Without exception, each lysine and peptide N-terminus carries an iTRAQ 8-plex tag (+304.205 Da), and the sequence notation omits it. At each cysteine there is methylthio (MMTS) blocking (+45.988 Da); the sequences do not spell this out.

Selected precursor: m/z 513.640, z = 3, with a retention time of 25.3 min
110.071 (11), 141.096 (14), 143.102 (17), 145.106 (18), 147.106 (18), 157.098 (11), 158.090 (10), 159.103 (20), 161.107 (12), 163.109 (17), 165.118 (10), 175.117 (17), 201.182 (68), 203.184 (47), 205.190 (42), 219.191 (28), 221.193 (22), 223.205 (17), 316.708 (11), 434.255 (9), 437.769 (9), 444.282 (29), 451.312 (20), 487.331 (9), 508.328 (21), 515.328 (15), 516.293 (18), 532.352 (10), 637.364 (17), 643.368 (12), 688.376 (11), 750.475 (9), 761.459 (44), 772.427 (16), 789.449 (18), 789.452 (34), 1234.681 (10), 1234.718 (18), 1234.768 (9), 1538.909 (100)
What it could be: {"RAQELEGK": "90%"}
Bond coverage: 3 of 7
Peak identities:
515.33: b2-NH3
516.29: b6^2
532.35: b2
750.48: y4
761.46: a4
772.43: b4-NH3
789.45: b4
1538.91: precursor

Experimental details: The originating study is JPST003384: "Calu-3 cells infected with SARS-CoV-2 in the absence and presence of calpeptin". The sample was sourced from Homo sapiens. The study examines how the proteome of the human lung adenocarcinoma cell line Calu-3 changes on SARS-CoV-2 infection. Infection was done with and without calpeptin, a cysteine protease inhibitor that acts on the viral protease Mpro and on host cathepsin L and calpain. Each sample was fractionated, apparently by cation exchange, and the fractions were analysed by LC-MS/MS. Cell lysate proteins digested and fractionated (apparently cation exchange, CEX fractions); 85 min LC gradient on a TripleTOF 5600. Recorded for this sample: strain: Calu-3; material: cells. The digestion used trypsin. The instrument in this experiment was TripleTOF 5600.